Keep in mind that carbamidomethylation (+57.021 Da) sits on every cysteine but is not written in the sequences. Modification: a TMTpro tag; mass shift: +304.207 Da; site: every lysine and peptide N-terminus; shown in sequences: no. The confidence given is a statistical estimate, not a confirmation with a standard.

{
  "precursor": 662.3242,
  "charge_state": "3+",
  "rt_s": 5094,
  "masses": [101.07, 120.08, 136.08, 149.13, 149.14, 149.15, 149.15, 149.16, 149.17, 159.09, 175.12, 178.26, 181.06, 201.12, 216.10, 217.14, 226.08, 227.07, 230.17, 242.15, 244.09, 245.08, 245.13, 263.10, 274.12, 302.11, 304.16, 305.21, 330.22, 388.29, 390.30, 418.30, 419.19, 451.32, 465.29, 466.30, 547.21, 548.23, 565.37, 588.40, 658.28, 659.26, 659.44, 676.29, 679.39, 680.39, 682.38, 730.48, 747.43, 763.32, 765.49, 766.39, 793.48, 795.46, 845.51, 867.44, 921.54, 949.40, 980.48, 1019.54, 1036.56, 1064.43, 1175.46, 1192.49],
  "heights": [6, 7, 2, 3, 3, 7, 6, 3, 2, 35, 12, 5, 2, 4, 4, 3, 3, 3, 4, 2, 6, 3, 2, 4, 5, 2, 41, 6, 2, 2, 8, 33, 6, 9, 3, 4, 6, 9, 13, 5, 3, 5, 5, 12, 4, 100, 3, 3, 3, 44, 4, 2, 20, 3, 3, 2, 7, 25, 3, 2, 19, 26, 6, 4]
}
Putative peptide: IFDLQDWSQEDER (prob. 0.99)
Modifications: only the fixed ones | Elemental formula: C81[13C]7H130N20[15N]2O30 | Monoisotopic mass: 1983.9499 Da | Precursor error: +0.5 ppm | Bond coverage: 12 of 12 | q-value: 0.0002 | Source protein: Succinate--CoA ligase [ADP-forming] subunit beta, mitochondrial (Sucla2, Q9Z2I9) | Species: Mus musculus | Observed mass: 1983.951 Da | Residues the ladder does not order: none
Assignments: 101.07: imm(Q); 120.08: imm(F); 159.09: imm(W); 175.12: y1+; 216.10: SQ internal; 227.07: ED-H2O internal; 242.15: LQ internal; 244.09: QD internal; 245.08: ED internal; 263.10: FD internal; 274.12: WS internal; 302.11: DW internal; 304.16: y2+; 305.21: whole tag; 390.30: a1+; 418.30: b1+; 419.19: y3+; 548.23: y4+; 565.37: b2+; 658.28: y5-H2O+; 659.26: y5-NH3+; 676.29: y5+; 680.39: b3+; 763.32: y6+; 765.49: a4+; 793.48: b4+; 921.54: b5+; 949.40: y7+; 1019.54: b6-NH3+; 1036.56: b6+; 1064.43: y8+; 1175.46: y9-NH3+; 1192.49: y9+

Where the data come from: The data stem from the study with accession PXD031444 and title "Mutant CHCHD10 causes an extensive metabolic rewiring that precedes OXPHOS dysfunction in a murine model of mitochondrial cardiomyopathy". Organism(s): Mus musculus. Experimental condition: material: heart. Digestion enzyme: trypsin. Precursors were fragmented using HCD; instrument: Orbitrap Fusion Lumos.